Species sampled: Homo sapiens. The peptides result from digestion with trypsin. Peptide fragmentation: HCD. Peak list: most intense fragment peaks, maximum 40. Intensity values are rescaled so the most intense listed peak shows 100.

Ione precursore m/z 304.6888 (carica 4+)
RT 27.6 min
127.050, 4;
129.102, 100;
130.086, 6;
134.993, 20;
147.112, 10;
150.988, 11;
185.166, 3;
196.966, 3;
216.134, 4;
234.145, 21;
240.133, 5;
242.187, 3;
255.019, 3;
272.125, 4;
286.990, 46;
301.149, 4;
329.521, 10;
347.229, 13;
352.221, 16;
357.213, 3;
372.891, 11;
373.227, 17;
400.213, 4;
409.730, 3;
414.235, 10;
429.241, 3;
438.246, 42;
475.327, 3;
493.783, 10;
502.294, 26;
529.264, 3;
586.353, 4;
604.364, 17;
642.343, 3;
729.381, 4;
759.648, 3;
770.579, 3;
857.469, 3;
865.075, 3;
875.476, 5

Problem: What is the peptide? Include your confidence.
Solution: VLKGDVEKLSK 99%

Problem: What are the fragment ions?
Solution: y1-H2O (129.102), y1-NH3 (130.086), y1 (147.112), a2 (185.166), y2-H2O (216.134), y2 (234.145), int. LK (242.187), int. GDV (272.125), int. KGD (301.149), y3 (347.229), y6++ (352.221), b10+++ (357.213), y10+++ (372.891), y7++ (409.730), int. LKGD (414.235), y8-H2O++ (429.241), y8++ (438.246), y4 (475.327), y9-NH3++ (493.783), y9++ (502.294), y5-H2O (586.353), y5 (604.364), y8-H2O (857.469), y8 (875.476)

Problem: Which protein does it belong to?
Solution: Actin-related protein 2 (ACTR2, P61160), residues 329 to 339.

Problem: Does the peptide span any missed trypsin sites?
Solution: The chain stayed uncut after K3 and K8, which makes 2.

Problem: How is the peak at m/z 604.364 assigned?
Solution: m/z 604.364 corresponds to y5, i.e. the last 5 residues (EKLSK), charge 1+.

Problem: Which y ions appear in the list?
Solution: y1, y2, y3, y4, y5, y6, y7, y8, y9 and y10.